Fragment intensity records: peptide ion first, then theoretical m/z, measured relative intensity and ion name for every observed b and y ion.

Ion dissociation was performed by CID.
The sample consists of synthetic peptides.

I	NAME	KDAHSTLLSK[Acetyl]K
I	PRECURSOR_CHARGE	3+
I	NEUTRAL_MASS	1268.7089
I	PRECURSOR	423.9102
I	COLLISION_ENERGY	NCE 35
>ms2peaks
147.113 ... 1000 y1
159.113 ... 500 y2++
226.616 ... 1400 b4++
244.129 ... 600 b2
259.171 ... 1000 y4++
270.132 ... 1100 b5++
315.713 ... 1400 y5++
317.218 ... 800 y2
320.656 ... 1600 b6++
366.237 ... 1000 y6++
377.198 ... 5801 b7++
404.250 ... 5000 y3
409.753 ... 1801 y7++
433.740 ... 1700 b8++
452.225 ... 2600 b4
477.256 ... 700 b9++
478.282 ... 800 y8++
513.801 ... 3000 y9++
517.334 ... 10000 y4
539.257 ... 1200 b5
562.309 ... 2500 b10++
571.314 ... 6802 y10++
630.419 ... 4399 y5
640.305 ... 700 b6
731.466 ... 1000 y6
753.389 ... 400 b7
818.498 ... 400 y7
866.473 ... 100 b8
953.505 ... 100 b9
END

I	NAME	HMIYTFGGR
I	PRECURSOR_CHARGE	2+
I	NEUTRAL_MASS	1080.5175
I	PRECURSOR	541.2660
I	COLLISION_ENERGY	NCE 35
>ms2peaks
232.140 ... 200 y2
269.107 ... 3999 b2
289.162 ... 200 y3
382.191 ... 1200 b3
436.230 ... 400 y4
545.254 ... 100 b4
646.302 ... 100 b5
700.341 ... 5000 y6
793.370 ... 100 b6
813.425 ... 10000 y7
944.466 ... 3301 y8
END

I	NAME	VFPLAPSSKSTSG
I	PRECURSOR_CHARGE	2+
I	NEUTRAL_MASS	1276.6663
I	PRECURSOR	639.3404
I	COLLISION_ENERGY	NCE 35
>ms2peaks
247.144 ... 200 b2
457.281 ... 200 b4
516.272 ... 10000 y11++
528.318 ... 1700 b5
558.308 ... 100 b11++
589.806 ... 100 y12++
601.824 ... 300 b12++
750.363 ... 2700 y8
821.400 ... 600 y9
934.484 ... 100 y10
1031.537 ... 900 y11
1115.609 ... 200 b11
END

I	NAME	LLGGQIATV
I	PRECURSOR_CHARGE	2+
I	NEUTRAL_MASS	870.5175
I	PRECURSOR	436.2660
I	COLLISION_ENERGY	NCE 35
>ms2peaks
227.175 ... 3799 b2
290.171 ... 500 y3
341.218 ... 200 b4
403.255 ... 1300 y4
469.277 ... 700 b5
531.314 ... 300 y5
582.361 ... 300 b6
645.357 ... 10000 y7
754.446 ... 300 b8
758.441 ... 300 y8
END

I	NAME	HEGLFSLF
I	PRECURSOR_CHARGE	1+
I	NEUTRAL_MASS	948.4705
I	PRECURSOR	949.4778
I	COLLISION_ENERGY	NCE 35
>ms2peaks
267.109 ... 100 b2
324.130 ... 200 b3
437.214 ... 1500 b4
584.283 ... 3401 b5
671.315 ... 2400 b6
683.376 ... 300 y6
784.399 ... 10000 b7
812.419 ... 300 y7
END

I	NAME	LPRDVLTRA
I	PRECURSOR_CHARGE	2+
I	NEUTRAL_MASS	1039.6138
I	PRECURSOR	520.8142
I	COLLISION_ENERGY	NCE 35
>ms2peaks
347.204 ... 870 y3
367.245 ... 1305 b3
415.746 ... 3479 y7++
460.288 ... 1305 y4
464.272 ... 2610 y8++
476.290 ... 10000 b8++
482.272 ... 7827 b4
559.356 ... 8262 y5
581.341 ... 1305 b5
674.383 ... 3914 y6
694.425 ... 3044 b6
795.472 ... 1305 b7
END